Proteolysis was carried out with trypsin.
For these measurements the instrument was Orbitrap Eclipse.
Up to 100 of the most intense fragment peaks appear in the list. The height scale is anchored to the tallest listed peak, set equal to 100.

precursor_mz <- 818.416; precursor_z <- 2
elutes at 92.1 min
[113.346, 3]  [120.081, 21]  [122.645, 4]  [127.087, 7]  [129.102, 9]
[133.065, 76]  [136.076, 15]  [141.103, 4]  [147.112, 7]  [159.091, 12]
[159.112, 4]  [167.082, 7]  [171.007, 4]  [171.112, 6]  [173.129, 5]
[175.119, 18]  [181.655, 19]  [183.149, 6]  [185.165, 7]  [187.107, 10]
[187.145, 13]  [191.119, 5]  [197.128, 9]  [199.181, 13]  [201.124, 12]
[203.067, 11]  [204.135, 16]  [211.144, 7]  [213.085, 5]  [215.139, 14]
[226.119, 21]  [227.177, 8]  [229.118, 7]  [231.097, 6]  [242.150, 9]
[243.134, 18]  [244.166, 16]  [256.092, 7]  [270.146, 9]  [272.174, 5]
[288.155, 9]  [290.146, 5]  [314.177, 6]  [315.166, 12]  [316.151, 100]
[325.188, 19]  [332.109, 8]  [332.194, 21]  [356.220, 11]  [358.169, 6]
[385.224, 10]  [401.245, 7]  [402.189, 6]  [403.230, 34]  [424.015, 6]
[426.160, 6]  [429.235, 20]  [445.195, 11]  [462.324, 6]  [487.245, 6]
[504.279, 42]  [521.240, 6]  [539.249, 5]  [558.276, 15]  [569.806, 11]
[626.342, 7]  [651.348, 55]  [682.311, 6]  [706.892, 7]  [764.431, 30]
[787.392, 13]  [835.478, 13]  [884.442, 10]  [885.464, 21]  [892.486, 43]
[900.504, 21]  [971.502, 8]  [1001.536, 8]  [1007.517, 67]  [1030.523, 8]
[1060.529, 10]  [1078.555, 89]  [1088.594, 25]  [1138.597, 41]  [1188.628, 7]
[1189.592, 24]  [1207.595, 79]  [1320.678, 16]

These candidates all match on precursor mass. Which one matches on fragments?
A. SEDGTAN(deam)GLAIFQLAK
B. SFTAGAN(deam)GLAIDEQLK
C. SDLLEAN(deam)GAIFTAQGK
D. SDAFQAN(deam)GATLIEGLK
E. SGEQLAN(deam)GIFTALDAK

It is C, SDLLEAN(deam)GAIFTAQGK. Series b and y, matched ions: 2 for A, 1 for B, 16 for C, 2 for D and 1 for E.

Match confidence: confident, 99%
Peak annotations: 316.15 b3 | 1078.56 y11 | 1207.60 y12 | 1007.52 y10 | 651.35 y6 | 892.49 y9 | 504.28 y5 | 403.23 y4 | 764.43 y7 | 1189.59 y12-H2O | 332.19 y3 | 120.08 F immonium | 429.24 b4 | 243.13 LE internal | 1320.68 y13 | 204.14 y2 | 558.28 b5 | 215.14 LE-CO internal | 199.18 LL-CO internal | 201.12 DL-CO internal | 315.17 y3-NH3 | 203.07 b2 | 356.22 LLE internal | 187.11 y2-NH3 | 129.10 y1-H2O | 288.16 a3 | 242.15 GAI internal | 227.18 LL internal | 147.11 y1 | 229.12 DL internal